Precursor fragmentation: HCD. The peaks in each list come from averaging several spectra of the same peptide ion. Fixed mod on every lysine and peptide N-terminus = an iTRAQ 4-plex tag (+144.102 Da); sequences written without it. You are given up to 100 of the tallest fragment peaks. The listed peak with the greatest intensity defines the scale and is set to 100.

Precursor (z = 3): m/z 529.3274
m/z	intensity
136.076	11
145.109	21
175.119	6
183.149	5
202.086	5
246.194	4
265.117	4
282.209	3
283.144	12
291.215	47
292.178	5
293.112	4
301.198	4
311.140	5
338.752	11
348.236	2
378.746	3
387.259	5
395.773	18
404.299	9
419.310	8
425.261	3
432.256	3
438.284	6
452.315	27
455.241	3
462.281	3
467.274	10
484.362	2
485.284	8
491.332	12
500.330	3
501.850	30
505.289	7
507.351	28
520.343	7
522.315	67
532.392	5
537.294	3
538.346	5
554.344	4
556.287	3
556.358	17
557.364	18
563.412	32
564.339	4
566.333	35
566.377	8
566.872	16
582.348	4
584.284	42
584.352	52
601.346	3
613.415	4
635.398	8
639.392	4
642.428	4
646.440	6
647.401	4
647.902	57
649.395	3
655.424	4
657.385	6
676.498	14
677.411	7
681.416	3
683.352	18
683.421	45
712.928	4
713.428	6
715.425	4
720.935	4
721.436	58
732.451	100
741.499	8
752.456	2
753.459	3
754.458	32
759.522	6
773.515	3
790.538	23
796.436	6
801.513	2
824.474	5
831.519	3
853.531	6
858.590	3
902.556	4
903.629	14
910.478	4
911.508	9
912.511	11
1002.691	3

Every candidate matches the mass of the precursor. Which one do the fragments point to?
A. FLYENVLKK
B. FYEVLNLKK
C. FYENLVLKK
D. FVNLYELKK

(B)

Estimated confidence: 0.99
Peak annotations: {"136.08": "imm. Y", "145.11": "tag ion", "282.21": "y2^2", "291.22": "y1", "292.18": "b1", "338.75": "y3^2", "387.26": "y4-17^2", "395.77": "y4^2", "452.32": "y5^2", "455.24": "b2", "500.33": "NLK internal", "501.85": "y6^2", "556.29": "a3", "557.36": "y7-18^2", "563.41": "y2", "584.28": "b3", "613.42": "LNLK internal", "647.90": "y8^2", "676.50": "y3", "683.35": "b4", "773.52": "y4-17", "790.54": "y4", "796.44": "b5", "903.63": "y5", "910.48": "b6", "1002.69": "y6"}